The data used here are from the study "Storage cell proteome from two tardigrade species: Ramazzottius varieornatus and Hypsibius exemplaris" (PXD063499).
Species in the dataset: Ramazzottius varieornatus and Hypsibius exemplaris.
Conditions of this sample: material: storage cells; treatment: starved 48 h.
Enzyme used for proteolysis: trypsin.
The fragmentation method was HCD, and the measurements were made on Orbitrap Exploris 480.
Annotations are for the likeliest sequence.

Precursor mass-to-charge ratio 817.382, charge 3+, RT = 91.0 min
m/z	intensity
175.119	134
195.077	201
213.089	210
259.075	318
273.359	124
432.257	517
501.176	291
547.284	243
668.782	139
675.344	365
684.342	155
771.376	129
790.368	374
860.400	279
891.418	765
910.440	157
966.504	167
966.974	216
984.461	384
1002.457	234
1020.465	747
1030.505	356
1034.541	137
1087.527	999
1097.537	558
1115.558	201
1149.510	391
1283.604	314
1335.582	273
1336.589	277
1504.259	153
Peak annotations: 175.119 [y1+] | 432.257 [y4+] | 547.284 [y5+] | 675.344 [y6+] | 790.368 [y7+] | 891.418 [y8+] | 1020.465 [y9+] | 1149.510 [y10+] | 1335.582 [y11+] | 860.400 [y14++] | 1030.505 [y17++] | 1087.527 [y19++] | 1002.457 [b9+] | 1115.558 [b10+] | 213.089 [b2-CH4SO+] | 259.075 [b2-H2O+] | 501.176 [b5-H2O+] | 984.461 [b9-H2O+] | 1097.537 [b10-H2O+] | 1336.589 [y11+ 13C]
What it could be: {"EM(+15.99)GGQIVRDIWEETDQDGTVR": "99%"}
Modifications: oxidation on M2 | Elemental formula: C101H160N30O39S | Explained intensity: 81% | Cleavages seen: 13 of 20 | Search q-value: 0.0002 | Taxon: Ramazzottius varieornatus | Precursor neutral mass: 2449.124 Da